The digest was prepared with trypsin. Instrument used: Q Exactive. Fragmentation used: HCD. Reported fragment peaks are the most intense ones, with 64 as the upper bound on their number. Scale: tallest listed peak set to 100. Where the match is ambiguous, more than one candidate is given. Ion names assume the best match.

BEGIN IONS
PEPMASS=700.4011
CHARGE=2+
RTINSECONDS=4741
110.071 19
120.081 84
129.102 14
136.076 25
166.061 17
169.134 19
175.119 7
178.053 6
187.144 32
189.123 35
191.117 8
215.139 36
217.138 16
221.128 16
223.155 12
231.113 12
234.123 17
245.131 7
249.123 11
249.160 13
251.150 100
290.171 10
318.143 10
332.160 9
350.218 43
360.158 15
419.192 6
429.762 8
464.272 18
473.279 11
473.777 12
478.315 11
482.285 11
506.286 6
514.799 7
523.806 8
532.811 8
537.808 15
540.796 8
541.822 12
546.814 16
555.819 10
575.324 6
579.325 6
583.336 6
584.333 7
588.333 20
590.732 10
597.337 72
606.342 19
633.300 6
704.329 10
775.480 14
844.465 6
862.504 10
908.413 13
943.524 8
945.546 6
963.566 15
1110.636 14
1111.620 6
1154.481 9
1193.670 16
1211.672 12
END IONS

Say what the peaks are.
189.123	y2
290.171	y3
575.324	y11(2+)
251.150	b2
350.218	b3
478.315	b4
775.480	b7
862.504	b8
963.566	b9
482.285	b9(2+)
1110.636	b10
555.819	b10(2+)
1211.672	b11
606.342	b11(2+)
945.546	b9-H2O
473.279	b9-H2O(2+)
473.777	b9-NH3(2+)
546.814	b10-H2O(2+)
1193.670	b11-H2O
597.337	b11-H2O(2+)
223.155	a2
187.144	int TL-CO
215.139	int TL
221.128	int TF-CO
231.113	int TF-H2O
249.123	int TF
110.071	H immonium
120.081	F immonium

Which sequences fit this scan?
LHVKPSISTFTLG
Probability correct: 99%
Next best: nothing close